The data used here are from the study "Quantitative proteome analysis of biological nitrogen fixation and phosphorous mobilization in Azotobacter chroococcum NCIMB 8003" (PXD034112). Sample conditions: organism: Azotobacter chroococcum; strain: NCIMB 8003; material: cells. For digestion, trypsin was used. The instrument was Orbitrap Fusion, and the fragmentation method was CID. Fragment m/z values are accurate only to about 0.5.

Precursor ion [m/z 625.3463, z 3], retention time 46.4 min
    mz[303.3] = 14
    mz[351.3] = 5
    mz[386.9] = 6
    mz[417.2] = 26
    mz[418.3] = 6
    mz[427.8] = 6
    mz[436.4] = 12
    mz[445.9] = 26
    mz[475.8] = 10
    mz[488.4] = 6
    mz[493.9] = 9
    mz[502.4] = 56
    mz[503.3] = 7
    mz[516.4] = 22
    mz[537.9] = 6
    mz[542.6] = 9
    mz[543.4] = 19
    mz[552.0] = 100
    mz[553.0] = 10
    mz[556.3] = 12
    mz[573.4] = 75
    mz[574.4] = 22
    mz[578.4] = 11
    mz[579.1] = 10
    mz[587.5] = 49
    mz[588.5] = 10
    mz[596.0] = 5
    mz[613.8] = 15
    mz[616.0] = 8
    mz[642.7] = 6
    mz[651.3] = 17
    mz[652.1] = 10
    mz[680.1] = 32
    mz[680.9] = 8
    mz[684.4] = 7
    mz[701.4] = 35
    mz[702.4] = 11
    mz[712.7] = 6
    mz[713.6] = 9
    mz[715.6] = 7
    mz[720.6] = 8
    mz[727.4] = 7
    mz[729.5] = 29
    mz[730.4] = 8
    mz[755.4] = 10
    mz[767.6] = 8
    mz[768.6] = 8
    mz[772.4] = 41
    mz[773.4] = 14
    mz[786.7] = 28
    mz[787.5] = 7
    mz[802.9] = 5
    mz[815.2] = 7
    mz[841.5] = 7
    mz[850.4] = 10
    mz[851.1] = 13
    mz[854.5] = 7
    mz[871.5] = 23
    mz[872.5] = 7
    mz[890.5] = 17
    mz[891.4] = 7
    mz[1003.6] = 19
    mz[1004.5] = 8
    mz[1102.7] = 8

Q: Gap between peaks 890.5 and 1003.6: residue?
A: Measured gap 113.1 versus residue mass 113.1: a match to leucine or isoleucine (L/I).

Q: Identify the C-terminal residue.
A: Arginine (R).

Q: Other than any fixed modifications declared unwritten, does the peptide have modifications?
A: No.

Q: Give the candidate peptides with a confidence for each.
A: RAQSVANYLVAQGVNGAR (prob. 99%)

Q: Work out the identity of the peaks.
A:
b10(2+)	552.0
y6	573.4
b9(2+)	502.4
b11(2+)	587.5
y8	772.4
y7	701.4
b13(2+)	680.1
b14(2+)	729.5
b15(2+)	786.7
y4	417.2
b8(2+)	445.9
y9	871.5
y5	516.4
b9	1003.6
b8	890.5
b12(2+)	651.3
y8 iso1	773.4
y3	303.3
y6-17	556.3
y9(2+)	436.4
y7 iso1	702.4
b11-18(2+)	578.4
y8-17	755.4
b9 iso1	1004.5
b10	1102.7
b14-18(2+)	720.6
y9-17	854.5
b17-18(2+)	841.5
b7	727.4
y7-17	684.4
b8 iso1	891.4
y8(2+)	386.9
y4 iso1	418.3
y7(2+)	351.3

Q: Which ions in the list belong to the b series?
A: b7, b8, b9, b10, b11, b12, b13, b14 and b15.